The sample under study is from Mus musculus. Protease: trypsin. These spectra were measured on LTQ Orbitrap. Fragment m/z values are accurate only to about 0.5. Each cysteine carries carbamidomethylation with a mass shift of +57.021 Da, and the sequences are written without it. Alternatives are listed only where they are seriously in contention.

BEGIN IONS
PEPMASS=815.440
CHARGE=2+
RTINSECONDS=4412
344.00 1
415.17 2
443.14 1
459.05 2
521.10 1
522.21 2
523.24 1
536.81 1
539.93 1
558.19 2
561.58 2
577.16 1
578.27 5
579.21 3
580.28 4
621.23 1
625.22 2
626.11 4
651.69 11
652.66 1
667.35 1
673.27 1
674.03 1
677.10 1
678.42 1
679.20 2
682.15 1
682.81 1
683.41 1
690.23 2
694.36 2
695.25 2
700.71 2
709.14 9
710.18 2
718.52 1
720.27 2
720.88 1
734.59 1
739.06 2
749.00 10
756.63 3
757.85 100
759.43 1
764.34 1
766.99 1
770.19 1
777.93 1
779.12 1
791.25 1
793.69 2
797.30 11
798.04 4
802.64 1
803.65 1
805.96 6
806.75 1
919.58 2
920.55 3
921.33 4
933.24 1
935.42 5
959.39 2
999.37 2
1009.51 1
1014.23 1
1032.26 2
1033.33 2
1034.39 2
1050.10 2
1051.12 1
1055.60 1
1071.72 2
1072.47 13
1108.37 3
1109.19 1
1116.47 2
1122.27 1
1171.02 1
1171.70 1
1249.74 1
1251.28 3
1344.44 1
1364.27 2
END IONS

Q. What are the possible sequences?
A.
* DPDMVHNTVLELIK(+6.02) (almost certain, 99%)

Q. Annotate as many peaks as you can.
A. 626.11 b11++, 651.69 y11++, 709.14 y12++, 720.27 y6, 749.00 y13-H2O++, 757.85 y13++, 935.42 y8, 1072.47 y9, 1251.28 b11